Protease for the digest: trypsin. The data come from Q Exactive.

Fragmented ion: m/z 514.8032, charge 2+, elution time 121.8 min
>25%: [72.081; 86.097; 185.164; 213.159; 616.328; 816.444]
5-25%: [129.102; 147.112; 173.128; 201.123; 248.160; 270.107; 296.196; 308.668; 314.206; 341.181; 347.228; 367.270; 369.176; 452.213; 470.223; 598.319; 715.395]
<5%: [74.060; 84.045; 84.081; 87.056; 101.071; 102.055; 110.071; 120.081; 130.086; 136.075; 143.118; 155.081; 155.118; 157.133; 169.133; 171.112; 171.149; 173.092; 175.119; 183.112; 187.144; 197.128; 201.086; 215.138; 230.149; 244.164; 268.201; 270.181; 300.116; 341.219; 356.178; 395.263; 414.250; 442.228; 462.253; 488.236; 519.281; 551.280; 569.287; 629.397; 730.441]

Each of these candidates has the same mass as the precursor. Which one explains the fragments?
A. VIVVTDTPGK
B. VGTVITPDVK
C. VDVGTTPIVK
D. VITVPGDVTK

Answer D: VITVPGDVTK.

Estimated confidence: very high
Fragment assignments:
y6+ 616.328
a2+ 185.164
imm. L/I 86.097
imm. V 72.081
b2+ 213.159
y8+ 816.444
b3-H2O+ 296.196
internal-VPGD 369.176
internal-PGD 270.107
internal-TV-CO 173.128
b3+ 314.206
y1-H2O+ 129.102
y7+ 715.395
y3+ 347.228
y2+ 248.160
y1+ 147.112
y6++ 308.668
internal-PGDVT 470.223
internal-TV 201.123
y6-H2O+ 598.319
internal-IT 215.138
imm. K-NH3 84.081
internal-VP 197.128
y5+ 519.281
internal-IT-CO 187.144
b4-H2O+ 395.263
y1-NH3+ 130.086
y4+ 462.253
y2-H2O+ 230.149
imm. T 74.060
internal-VP-CO 169.133
internal-PG 155.081
internal-TV-H2O 183.112